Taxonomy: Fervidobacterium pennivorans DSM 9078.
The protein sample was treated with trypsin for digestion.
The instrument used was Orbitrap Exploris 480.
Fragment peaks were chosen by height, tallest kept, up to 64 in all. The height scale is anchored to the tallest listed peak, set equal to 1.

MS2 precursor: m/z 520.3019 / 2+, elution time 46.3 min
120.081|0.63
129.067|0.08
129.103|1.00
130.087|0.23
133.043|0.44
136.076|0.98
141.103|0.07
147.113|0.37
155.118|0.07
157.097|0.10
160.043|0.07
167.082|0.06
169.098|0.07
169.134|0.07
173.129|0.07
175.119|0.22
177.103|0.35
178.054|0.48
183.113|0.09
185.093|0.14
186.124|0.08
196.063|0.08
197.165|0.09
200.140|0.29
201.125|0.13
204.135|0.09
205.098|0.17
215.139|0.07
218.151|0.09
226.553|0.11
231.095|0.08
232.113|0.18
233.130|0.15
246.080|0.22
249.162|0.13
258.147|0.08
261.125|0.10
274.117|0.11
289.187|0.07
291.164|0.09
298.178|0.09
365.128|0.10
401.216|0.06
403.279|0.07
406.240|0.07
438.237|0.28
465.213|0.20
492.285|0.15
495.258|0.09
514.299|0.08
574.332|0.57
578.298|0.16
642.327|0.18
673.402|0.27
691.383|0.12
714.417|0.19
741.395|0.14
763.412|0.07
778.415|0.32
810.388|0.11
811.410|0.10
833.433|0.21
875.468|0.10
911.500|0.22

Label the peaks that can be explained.
147.11 = y1 +K, 204.14 = y2 +G, 291.16 = y3 +S, 438.24 = y4 +F, 495.26 = y5 +G, 642.33 = y6 +F, 741.40 = y7 +V, 911.50 = y9 +GI, 186.12 = b2 +KG, 129.10 = y1-H2O, 130.09 = y1-NH3, 169.10 = b2-NH3, 120.08 = F immonium

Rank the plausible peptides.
{"KGIVFGFSGK": "almost certain, 99%"}
Probable second peptide in the scan: YPSLLGM[Oxidation]NK/2 at m/z 519.77, with 261.13 = b2, 465.21 = y4, 578.30 = y5, 691.38 = y6, 778.42 = y7, 875.47 = y8